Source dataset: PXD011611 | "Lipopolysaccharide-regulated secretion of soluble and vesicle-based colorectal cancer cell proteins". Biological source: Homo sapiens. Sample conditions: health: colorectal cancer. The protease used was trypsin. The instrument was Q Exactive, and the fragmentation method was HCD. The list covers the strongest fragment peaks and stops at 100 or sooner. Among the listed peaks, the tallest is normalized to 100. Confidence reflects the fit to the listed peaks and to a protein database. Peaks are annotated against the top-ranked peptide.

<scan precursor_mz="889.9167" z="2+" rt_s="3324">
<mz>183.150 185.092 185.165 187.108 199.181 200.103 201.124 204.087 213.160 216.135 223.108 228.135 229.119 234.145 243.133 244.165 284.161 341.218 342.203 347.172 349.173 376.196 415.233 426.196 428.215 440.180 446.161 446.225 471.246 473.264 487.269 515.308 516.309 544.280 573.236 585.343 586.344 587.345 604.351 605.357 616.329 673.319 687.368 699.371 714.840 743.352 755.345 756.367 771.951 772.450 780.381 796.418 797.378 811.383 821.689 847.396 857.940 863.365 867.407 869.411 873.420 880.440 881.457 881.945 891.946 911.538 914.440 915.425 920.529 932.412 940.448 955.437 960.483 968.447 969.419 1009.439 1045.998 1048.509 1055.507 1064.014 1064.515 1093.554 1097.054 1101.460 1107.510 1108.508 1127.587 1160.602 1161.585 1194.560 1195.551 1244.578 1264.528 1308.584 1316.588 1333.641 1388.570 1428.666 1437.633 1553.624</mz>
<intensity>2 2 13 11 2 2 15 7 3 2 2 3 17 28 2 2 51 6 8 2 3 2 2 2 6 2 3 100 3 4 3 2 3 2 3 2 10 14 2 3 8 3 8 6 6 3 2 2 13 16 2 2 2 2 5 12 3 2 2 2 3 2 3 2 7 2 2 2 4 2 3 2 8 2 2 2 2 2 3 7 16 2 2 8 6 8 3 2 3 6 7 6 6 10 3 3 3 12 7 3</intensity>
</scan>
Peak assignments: 234.145 [y2], 349.173 [y3], 446.225 [y4], 616.329 [y6], 687.368 [y7], 847.396 [y8], 960.483 [y9], 1107.510 [y10], 1194.560 [y11], 1308.584 [y12], 1437.633 [y13], 229.119 [b2], 342.203 [b3], 471.246 [b4], 216.135 [y2-H2O], 428.215 [y4-H2O], 914.440 [b8-H2O], 915.425 [b8-NH3], 1316.588 [b12-NH3], 201.124 [a2], 1108.508 [y10 13C]
Match: DLLENSM[+15.9949]LC[+57.0215]AGIPDSK
Confidence in the match: high
Chemical formula: C73H123N19O28S2 | Share of listed intensity explained: 41% | Backbone bonds with an ion: 12 of 15 | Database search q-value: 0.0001 | Source protein: Kallikrein-7 (KLK7, P49862) | Protein positions: 182-197 | Taxon: Homo sapiens | Stretches of unproven order: D1-L2, G11-I12, S15-K16